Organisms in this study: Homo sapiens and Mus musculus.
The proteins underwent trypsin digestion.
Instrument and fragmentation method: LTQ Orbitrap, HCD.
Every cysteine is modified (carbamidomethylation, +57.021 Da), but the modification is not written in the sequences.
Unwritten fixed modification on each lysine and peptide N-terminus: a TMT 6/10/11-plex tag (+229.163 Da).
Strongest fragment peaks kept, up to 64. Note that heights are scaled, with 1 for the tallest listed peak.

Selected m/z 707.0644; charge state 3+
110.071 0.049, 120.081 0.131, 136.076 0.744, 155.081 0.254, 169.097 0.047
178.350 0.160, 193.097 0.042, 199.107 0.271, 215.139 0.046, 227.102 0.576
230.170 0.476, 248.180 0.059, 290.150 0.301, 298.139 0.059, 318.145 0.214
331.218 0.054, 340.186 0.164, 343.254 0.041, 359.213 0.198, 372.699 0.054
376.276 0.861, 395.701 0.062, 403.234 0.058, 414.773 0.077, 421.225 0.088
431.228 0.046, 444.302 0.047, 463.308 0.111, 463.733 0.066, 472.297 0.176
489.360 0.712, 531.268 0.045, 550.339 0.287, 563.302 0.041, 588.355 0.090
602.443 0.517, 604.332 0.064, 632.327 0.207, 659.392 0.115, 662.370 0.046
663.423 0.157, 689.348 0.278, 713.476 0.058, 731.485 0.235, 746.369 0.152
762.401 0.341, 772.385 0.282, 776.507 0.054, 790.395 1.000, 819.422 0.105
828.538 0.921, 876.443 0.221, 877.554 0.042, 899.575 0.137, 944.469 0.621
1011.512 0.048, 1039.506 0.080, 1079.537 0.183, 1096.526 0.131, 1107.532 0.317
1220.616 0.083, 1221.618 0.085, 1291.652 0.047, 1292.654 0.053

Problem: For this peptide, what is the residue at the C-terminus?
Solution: K = lysine.

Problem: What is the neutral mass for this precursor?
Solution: Neutral mass: 2118.171 Da; formula: (m/z − 1.00728) × 3.

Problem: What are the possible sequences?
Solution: {"ELCGTPGYLAPEILK": "99%"}

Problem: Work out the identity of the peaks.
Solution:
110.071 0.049 [n/a], 120.081 0.131 [n/a], 136.076 0.744 [immonium Y], 155.081 0.254 [internal PG], 169.097 0.047 [internal AP]
178.350 0.160 [n/a], 193.097 0.042 [n/a], 199.107 0.271 [internal TP], 215.139 0.046 [n/a], 227.102 0.576 [internal PE]
230.170 0.476 [tag ion], 248.180 0.059 [n/a], 290.150 0.301 [n/a], 298.139 0.059 [internal APE], 318.145 0.214 [internal PGY]
331.218 0.054 [a1], 340.186 0.164 [internal PEI], 343.254 0.041 [n/a], 359.213 0.198 [b1], 372.699 0.054 [n/a]
376.276 0.861 [y1], 395.701 0.062 [n/a], 403.234 0.058 [n/a], 414.773 0.077 [y5 2+], 421.225 0.088 [n/a]
431.228 0.046 [internal PGYL], 444.302 0.047 [a2], 463.308 0.111 [n/a], 463.733 0.066 [n/a], 472.297 0.176 [b2]
489.360 0.712 [y2], 531.268 0.045 [n/a], 550.339 0.287 [n/a], 563.302 0.041 [n/a], 588.355 0.090 [n/a]
602.443 0.517 [y3], 604.332 0.064 [a3], 632.327 0.207 [b3], 659.392 0.115 [n/a], 662.370 0.046 [n/a]
663.423 0.157 [n/a], 689.348 0.278 [b4], 713.476 0.058 [y4-H2O], 731.485 0.235 [y4], 746.369 0.152 [n/a]
762.401 0.341 [a5], 772.385 0.282 [b5-H2O], 776.507 0.054 [n/a], 790.395 1.000 [b5], 819.422 0.105 [n/a]
828.538 0.921 [y5], 876.443 0.221 [n/a], 877.554 0.042 [n/a], 899.575 0.137 [y6], 944.469 0.621 [b7]
1011.512 0.048 [n/a], 1039.506 0.080 [n/a], 1079.537 0.183 [a8], 1096.526 0.131 [n/a], 1107.532 0.317 [b8]
1220.616 0.083 [b9], 1221.618 0.085 [b9 isotope], 1291.652 0.047 [b10], 1292.654 0.053 [b10 isotope]

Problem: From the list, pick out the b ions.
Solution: b1, b2, b3, b4, b5, b7, b8, b9 and b10.

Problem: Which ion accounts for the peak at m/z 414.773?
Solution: The m/z 414.773 peak is y5 2+, meaning the last 5 residues (PEILK), charge 2+.

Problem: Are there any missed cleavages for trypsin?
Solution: No missed cleavages.